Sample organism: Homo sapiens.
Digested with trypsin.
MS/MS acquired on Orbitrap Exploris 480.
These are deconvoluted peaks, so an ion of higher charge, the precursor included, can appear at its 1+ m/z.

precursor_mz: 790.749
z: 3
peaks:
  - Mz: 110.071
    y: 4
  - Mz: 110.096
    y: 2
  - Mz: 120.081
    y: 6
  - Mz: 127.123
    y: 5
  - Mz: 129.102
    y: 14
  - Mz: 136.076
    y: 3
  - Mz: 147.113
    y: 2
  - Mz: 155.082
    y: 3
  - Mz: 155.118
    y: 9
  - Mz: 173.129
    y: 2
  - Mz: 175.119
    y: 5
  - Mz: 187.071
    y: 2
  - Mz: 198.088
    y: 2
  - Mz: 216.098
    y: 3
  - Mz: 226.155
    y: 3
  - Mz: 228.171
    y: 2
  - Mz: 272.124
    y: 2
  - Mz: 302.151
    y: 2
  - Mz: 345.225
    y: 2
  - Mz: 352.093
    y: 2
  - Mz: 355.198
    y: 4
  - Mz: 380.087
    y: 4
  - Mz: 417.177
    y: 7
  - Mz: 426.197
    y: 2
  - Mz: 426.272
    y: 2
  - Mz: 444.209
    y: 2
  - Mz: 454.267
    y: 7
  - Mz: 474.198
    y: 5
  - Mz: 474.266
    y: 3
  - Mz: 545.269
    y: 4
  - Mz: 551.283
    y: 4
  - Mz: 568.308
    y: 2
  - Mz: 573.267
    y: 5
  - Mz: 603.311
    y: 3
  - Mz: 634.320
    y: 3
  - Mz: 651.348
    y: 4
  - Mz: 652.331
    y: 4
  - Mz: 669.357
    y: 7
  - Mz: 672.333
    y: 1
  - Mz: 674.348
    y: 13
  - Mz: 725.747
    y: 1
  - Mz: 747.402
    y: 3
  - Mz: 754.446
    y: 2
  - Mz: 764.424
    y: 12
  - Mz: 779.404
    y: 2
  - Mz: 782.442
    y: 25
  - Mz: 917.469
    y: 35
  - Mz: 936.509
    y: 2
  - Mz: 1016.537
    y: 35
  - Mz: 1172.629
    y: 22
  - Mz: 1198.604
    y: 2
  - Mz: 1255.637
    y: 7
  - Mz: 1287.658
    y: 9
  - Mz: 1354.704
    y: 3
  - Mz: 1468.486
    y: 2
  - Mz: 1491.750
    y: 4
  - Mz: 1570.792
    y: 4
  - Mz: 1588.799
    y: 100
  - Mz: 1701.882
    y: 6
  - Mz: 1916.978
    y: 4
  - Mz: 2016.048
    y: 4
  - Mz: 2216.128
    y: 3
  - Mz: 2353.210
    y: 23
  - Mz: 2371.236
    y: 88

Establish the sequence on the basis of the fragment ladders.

The uncharged mass of the precursor at m/z 790.749 (3+) is 2369.225 Da.

Here is the y series, read from the C-terminus and starting from water plus a proton (19.018):
y1 175.119: +156.101 = R
y3 345.225: +170.106 = a gap, perhaps A + V, or G + L/I
y4 474.266: +129.041 = E
y5 603.311: +129.045 = E
y6 674.348: +71.037 = A
y8 917.469: +243.121 = a gap, perhaps D + K, or R + S
y9 1016.537: +99.068 = V
y? 1172.629: +156.092 = a gap, perhaps R, or G + V
y? 1287.658: +115.029 = D
y? 1491.750: +204.092 = a gap, perhaps F + G
y? 1588.799: +97.049 = P
y? 1701.882: +113.083 = L/I
y? 1916.978: +215.096 = a gap, perhaps N + T, or Q + S
y? 2016.048: +99.070 = V
y? 2216.128: +200.080 = a gap, perhaps A + E
Between the last y ion and the whole peptide (MH+): 154.10 = K with the terminal +26.02

b ions, from the N-terminus, starting at a proton (1.007):
b1 155.118: +154.111 = K with the terminal +26.02
b2 226.155: +71.037 = A
b3 355.198: +129.043 = E
b4 454.267: +99.069 = V
b5 568.308: +114.041 = N
b6 669.357: +101.049 = T
b7 782.442: +113.085 = L/I
b9 936.509: +154.067 = a gap, perhaps G + P
b11 1198.604: +262.095 = a gap, perhaps D + F, or M + M
b12 1255.637: +57.033 = G
b13 1354.704: +99.067 = V

The complement of y 1491.750 lies 57.02 from b 936.509: G
The complement of y 1287.658 lies 147.07 from b 936.509: F

Putting the steps together: (+26)-KAEVNTLPGFDGVV[243.121]AEE[170.106]R. This is not a full sequence. L stands for leucine or isoleucine, which have the same mass.

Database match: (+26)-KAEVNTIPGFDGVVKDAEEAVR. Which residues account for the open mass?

243.121 Da is KD, whose residues add up to 243.122.
170.106 Da is AV, whose residues add up to 170.106.
Peptide mass: 2369.223 Da (calculated).

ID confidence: good, 90%
Matched peaks: 120.081 Imm-F, 127.123 a1, 155.082 int(PG), 155.118 b1, 175.119 y1, 187.071 int(DA), 198.088 int(NT-H2O), 216.098 int(NT), 226.155 b2, 228.171 int(VK), 272.124 int(DGV), 302.151 int(PGF), 345.225 y3, 355.198 b3, 417.177 int(PGFD), 426.272 a4, 444.209 int(EVNT), 454.267 b4, 474.198 int(PGFDG), 474.266 y4, 551.283 b5-NH3, 568.308 b5, 573.267 int(PGFDGV), 603.311 y5, 651.348 b6-H2O, 652.331 b6-NH3, 669.357 b6, 674.348 y6, 754.446 a7, 764.424 b7-H2O, 782.442 b7, 917.469 y8, 936.509 b9, 1016.537 y9, 1172.629 y11, 1198.604 b11, 1255.637 b12, 1287.658 y12, 1354.704 b13, 1491.750 y14, 1570.792 y15-H2O, 1588.799 y15, 1701.882 y16, 1916.978 y18, 2016.048 y19, 2216.128 y21